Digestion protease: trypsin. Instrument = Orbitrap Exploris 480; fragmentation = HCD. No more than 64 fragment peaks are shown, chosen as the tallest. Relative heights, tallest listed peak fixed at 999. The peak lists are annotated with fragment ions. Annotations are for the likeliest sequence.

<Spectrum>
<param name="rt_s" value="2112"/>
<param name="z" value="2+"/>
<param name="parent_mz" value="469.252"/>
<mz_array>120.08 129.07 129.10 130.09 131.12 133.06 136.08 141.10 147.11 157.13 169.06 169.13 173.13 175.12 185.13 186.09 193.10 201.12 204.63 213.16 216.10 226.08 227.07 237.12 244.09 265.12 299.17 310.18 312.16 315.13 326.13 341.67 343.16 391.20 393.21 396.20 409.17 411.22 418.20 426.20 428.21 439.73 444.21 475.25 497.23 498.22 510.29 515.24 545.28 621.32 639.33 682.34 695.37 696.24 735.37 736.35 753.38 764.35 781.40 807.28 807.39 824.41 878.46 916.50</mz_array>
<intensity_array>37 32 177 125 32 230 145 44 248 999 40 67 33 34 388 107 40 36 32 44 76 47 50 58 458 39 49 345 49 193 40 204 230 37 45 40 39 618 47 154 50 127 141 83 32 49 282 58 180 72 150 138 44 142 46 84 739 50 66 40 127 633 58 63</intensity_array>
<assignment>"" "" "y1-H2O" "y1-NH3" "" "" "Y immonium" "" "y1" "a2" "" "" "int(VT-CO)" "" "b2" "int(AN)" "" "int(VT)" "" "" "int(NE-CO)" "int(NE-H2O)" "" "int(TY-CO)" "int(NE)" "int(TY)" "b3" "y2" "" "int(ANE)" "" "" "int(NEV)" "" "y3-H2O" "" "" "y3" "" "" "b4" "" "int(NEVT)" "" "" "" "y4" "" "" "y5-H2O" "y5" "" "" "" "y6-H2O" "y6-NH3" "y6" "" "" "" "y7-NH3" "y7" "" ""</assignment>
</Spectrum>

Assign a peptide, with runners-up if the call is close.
{"LANEVTYK": "99%"}

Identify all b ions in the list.
b2, b3 and b4.

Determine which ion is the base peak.
The peak at m/z 157.13 comes from a2, that is, the first 2 residues (LA), charge 1+, minus CO.

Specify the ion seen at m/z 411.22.
The annotation at m/z 411.22 is y3, which stands for the last 3 residues (TYK), charge 1+.